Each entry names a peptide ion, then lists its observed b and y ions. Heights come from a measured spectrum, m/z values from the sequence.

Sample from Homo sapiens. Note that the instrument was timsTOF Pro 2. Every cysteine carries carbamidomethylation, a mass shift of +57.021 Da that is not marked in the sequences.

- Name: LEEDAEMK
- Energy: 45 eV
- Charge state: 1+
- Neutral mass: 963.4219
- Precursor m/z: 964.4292
| m/z | abundance (%) | assignment |
| :-: | :-: | :-: |
| 407.196 | 45 | y3 |
| 478.233 | 36 | y4 |
| 558.241 | 58 | b5 |
| 593.260 | 53 | y5 |
| 687.283 | 65 | b6 |
| 722.303 | 100 | y6 |
| 818.324 | 53 | b7 |

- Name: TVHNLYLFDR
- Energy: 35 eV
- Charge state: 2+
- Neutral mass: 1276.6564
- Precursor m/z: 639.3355
| m/z | abundance (%) | assignment |
| :-: | :-: | :-: |
| 550.298 | 84 | y4 |
| 713.362 | 80 | y5 |
| 826.446 | 66 | y6 |
| 940.489 | 38 | y7 |
| 1077.548 | 100 | y8 |

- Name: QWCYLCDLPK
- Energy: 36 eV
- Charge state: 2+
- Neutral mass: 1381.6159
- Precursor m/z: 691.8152
| m/z | abundance (%) | assignment |
| :-: | :-: | :-: |
| 315.145 | 48 | b2 |
| 472.277 | 56 | y4 |
| 475.176 | 12 | b3 |
| 632.307 | 21 | y5 |
| 745.391 | 92 | y6 |
| 751.323 | 20 | b5 |
| 908.455 | 100 | y7 |
| 1068.485 | 39 | y8 |

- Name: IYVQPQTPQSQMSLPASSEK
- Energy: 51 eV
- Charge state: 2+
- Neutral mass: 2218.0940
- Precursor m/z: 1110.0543
| m/z | abundance (%) | assignment |
| :-: | :-: | :-: |
| 277.155 | 67 | b2 |
| 376.223 | 34 | b3 |
| 450.219 | 28 | y4 |
| 521.257 | 5 | y5 |
| 601.334 | 63 | b5 |
| 618.309 | 44 | y6 |
| 731.393 | 65 | y7 |
| 830.441 | 100 | b7 |
| 949.466 | 28 | y9 |
| 1055.552 | 21 | b9 |
| 1389.668 | 25 | y13 |

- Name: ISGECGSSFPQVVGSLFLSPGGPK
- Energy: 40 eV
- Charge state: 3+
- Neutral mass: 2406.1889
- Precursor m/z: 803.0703
| m/z | abundance (%) | assignment |
| :-: | :-: | :-: |
| 301.187 | 100 | y3 |
| 358.208 | 50 | y4 |
| 455.261 | 43 | y5 |
| 542.293 | 63 | y6 |
| 655.377 | 49 | y7 |
| 778.304 | 87 | b8 |
| 802.446 | 78 | y8 |
| 915.530 | 62 | y9 |
| 925.372 | 75 | b9 |
| 1002.562 | 23 | y10 |
| 1059.583 | 45 | y11 |
| 1147.560 | 36 | y23^2 |
| 1150.483 | 44 | b11 |
| 1158.652 | 44 | y12 |
| 1257.720 | 55 | y13 |